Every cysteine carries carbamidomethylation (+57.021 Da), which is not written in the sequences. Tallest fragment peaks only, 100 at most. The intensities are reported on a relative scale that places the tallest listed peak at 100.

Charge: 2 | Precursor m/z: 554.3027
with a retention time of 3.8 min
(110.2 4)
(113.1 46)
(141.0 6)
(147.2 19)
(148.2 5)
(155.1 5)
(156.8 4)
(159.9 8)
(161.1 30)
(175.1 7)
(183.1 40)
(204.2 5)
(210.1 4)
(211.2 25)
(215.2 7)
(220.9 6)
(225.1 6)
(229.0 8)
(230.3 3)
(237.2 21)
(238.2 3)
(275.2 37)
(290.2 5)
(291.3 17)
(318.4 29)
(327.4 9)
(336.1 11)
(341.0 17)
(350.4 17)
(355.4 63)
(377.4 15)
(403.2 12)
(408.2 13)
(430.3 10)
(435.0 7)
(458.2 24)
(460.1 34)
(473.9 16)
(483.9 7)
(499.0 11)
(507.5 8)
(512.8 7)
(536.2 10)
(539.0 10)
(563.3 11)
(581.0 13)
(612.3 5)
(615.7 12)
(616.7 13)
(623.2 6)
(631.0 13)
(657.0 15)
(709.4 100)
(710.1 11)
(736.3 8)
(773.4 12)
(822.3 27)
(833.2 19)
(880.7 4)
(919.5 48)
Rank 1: GMPLPHAEKK [secure, 98%]
Modifications: none
Elemental formula: C49H82N14O13S
Theoretical neutral mass: 1106.5906 Da
Bonds covered: 6 of 9
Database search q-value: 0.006
Order not shown by the fragments: G1-M2, H6-E8
Peaks accounted for: {"imm(H)": 110.2, "y1": 147.2, "a2": 161.1, "y2": 275.2, "y6(2+)": 355.4, "y4-NH3": 458.2, "y8(2+)": 460.1, "y5": 612.3, "y6": 709.4, "y7": 822.3, "b8": 833.2, "y8": 919.5}

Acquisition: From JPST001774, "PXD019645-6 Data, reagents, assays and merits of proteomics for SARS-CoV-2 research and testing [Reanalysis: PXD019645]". Digestion protease: trypsin. Run on Orbitrap Fusion Lumos. Fragment tolerance: 0.5 m/z.